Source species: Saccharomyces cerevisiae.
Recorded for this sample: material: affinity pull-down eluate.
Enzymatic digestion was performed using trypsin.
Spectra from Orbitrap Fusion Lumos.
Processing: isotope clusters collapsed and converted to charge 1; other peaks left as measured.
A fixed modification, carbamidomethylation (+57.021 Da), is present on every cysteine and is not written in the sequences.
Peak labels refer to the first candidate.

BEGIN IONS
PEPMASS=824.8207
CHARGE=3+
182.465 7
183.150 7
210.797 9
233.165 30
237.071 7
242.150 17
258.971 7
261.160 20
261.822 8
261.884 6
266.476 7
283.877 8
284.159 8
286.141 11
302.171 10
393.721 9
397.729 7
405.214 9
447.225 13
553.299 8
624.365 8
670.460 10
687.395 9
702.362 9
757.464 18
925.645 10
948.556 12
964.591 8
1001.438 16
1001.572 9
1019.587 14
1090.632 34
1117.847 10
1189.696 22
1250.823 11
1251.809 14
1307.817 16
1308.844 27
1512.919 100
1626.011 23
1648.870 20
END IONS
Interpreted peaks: y9 = 948.556, y10 +A = 1019.587, y11 +A = 1090.632, y12 +V = 1189.696, y15 +PLI = 1512.919, y16 +L = 1626.011, b2 +LF = 261.160, b4 +AD = 447.225, y10-H2O = 1001.572, a2 = 233.165, internal VAA = 242.150, internal VTT-H2O = 284.159, internal ADV = 286.141, internal VTT = 302.171
Ranked matches:
1. LFADVTTVLPLIVAATFASGKPIK	0.90
PTMs: none
Calculated mass: 2471.4403 Da
Error: -0.0 ppm
Bond coverage: 8 of 23
Protein: Deoxyhypusine synthase (DYS1, P38791)
Residues: 360-383
Precursor neutral mass: 2471.440 Da
Order not fixed by the main ion series: L1-F2, A3-D4, V5-V8, P10-I12, T16-K24